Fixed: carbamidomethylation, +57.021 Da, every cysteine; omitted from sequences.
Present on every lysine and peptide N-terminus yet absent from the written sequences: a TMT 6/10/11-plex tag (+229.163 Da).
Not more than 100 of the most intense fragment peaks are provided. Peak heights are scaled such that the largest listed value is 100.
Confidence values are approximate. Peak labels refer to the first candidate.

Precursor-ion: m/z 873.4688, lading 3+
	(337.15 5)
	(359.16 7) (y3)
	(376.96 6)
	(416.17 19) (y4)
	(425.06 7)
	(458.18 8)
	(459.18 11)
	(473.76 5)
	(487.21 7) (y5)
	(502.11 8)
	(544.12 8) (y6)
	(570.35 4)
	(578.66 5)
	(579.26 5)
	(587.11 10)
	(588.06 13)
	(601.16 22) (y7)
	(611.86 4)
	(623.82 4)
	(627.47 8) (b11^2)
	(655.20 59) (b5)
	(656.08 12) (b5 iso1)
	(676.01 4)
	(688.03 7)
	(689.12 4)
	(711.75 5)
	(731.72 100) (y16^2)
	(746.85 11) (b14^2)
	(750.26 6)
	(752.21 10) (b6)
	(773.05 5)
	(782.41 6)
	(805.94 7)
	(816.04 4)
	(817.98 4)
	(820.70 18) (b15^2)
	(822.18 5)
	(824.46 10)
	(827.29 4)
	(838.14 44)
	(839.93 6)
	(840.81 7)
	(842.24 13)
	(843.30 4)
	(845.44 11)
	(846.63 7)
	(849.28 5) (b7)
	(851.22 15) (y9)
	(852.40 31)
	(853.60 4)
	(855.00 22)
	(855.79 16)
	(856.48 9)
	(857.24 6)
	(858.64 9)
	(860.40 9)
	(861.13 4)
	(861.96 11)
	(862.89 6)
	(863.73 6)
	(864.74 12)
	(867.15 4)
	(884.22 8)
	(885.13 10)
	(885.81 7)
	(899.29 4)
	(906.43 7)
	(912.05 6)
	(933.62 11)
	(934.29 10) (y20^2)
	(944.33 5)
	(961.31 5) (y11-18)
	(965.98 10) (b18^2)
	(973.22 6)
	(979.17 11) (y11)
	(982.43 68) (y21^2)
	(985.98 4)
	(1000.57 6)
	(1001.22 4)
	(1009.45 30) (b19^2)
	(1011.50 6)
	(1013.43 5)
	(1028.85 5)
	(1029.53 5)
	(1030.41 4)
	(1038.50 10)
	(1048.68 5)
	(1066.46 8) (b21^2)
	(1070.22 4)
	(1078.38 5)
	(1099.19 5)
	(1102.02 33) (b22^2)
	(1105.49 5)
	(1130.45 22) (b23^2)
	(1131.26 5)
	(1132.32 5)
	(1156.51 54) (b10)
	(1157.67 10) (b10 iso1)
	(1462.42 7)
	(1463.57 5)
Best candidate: GSAPLPPPPLPPAAFGAYSGGAGPSR (90%)
PTMs: only the fixed ones
Chemical formula: C118[13C]4H185N30[15N]O33
Calculated monoisotopic mass: 2617.3856 Da
Precursor mass error: -0.4 ppm
Backbone bonds with an ion: 14 of 25
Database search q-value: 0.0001
Organism: Mus musculus
Residues the ladder does not order: G1-L5, P8-L10, P12-A14, G16-A17, P24-R26

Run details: The material is from Mus musculus. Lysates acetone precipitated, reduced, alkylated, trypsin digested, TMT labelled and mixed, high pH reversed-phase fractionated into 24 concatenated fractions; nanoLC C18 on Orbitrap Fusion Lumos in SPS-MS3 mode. Digestion of the proteins employed trypsin. Precursor fragmentation: CID. MS2 resolution: low (0.5 m/z tolerance).